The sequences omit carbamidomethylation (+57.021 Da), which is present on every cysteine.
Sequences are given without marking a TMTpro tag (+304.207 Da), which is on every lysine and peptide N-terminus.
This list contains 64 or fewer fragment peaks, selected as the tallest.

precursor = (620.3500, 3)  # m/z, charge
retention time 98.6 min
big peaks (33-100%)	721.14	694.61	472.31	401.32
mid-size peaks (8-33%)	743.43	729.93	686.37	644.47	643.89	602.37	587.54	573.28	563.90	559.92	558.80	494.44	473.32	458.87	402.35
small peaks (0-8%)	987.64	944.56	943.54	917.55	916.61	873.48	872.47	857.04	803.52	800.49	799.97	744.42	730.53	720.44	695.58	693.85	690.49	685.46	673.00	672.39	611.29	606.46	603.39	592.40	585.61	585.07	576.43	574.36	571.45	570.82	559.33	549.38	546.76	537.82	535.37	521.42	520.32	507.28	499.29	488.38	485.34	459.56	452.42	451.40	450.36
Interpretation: GWAALLAEGITAPER [0.99]
Mass error: +0.4 ppm
Explained intensity: 81%
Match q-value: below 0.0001
Protein match: Lipase/acylhydrolase, putative (KY5_1152c, A0A291Q330)
Residues: 58-72
Organism: Streptomyces formicae
Assignments:
401.32	y3
472.31	y4
573.28	y5
686.37	y6
743.43	y7
872.47	y8
943.54	y9
690.49	b4
803.52	b5
916.61	b6
458.87	b6++
987.64	b7
494.44	b7++
558.80	b8++
587.54	b9++
643.89	b10++
694.61	b11++
729.93	b12++
602.37	b3-NH3
685.46	b11-H2O++
721.14	b12-H2O++
402.35	y3 13C
473.32	y4 13C
574.36	y5 13C
744.42	y7 13C
873.48	y8 13C
917.55	b6 13C
944.56	y9 13C

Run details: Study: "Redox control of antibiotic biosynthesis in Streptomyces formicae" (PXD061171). The sample was sourced from Streptomyces formicae. Sample details: material: whole-cell biomass; medium: SFM agar; time: 5 days growth. The proteins had been digested by trypsin. The fragmentation method was CID, and the measurements were made on Orbitrap Eclipse. Fragment m/z values are accurate only to about 0.5.